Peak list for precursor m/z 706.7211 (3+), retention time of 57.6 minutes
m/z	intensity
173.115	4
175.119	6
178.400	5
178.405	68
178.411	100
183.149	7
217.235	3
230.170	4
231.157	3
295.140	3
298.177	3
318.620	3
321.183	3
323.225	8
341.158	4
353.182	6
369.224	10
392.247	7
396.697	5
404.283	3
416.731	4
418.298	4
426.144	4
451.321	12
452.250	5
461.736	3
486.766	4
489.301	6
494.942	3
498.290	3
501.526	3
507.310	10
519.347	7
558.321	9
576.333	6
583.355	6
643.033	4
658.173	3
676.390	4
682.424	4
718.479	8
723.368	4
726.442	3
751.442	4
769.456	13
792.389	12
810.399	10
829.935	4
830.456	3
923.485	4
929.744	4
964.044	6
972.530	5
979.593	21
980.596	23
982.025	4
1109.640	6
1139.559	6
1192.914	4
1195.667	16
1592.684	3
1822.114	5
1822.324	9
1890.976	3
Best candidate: [+304.2071]-SPSM[+15.9949]SISEPISVTLPPR (prob. 99%)
Molecular formula: C86[13C]7H157N21[15N]2O30S | Matched intensity: 32% | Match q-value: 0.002 | Organism: Homo sapiens
Ions assigned:
173.115	4	n/a
175.119	6	y1
178.400	5	n/a
178.405	68	n/a
178.411	100	n/a
183.149	7	n/a
217.235	3	n/a
230.170	4	n/a
231.157	3	n/a
295.140	3	n/a
298.177	3	int PIS
318.620	3	n/a
321.183	3	n/a
323.225	8	n/a
341.158	4	n/a
353.182	6	n/a
369.224	10	y3
392.247	7	b1
396.697	5	n/a
404.283	3	n/a
416.731	4	n/a
418.298	4	n/a
426.144	4	n/a
451.321	12	n/a
452.250	5	n/a
461.736	3	n/a
486.766	4	n/a
489.301	6	b2
494.942	3	n/a
498.290	3	int PISVT
501.526	3	n/a
507.310	10	n/a
519.347	7	n/a
558.321	9	b3-18
576.333	6	b3
583.355	6	y5
643.033	4	n/a
658.173	3	n/a
676.390	4	n/a
682.424	4	y6
718.479	8	n/a
723.368	4	b4
726.442	3	n/a
751.442	4	y7-18
769.456	13	y7
792.389	12	b5-18
810.399	10	b5
829.935	4	n/a
830.456	3	n/a
923.485	4	b6
929.744	4	n/a
964.044	6	n/a
972.530	5	n/a
979.593	21	y9
980.596	23	y9 isotope
982.025	4	n/a
1109.640	6	n/a
1139.559	6	b8
1192.914	4	n/a
1195.667	16	y11
1592.684	3	n/a
1822.114	5	n/a
1822.324	9	n/a
1890.976	3	n/a

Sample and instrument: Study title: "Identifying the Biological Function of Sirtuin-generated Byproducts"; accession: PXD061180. The sample under study is from Homo sapiens. Sample conditions: strain: HCT116; material: cell lysate; extract: soluble fraction after 48-58 °C heat gradient; multiplexed treatments: water control, O-acetyl-ADP-ribose, ADP-ribose, nicotinamide, NAD, AMP (1 mM each). The proteins were cleaved with trypsin. Mass spectrometer: Orbitrap Fusion Lumos. Fragmentation method: HCD.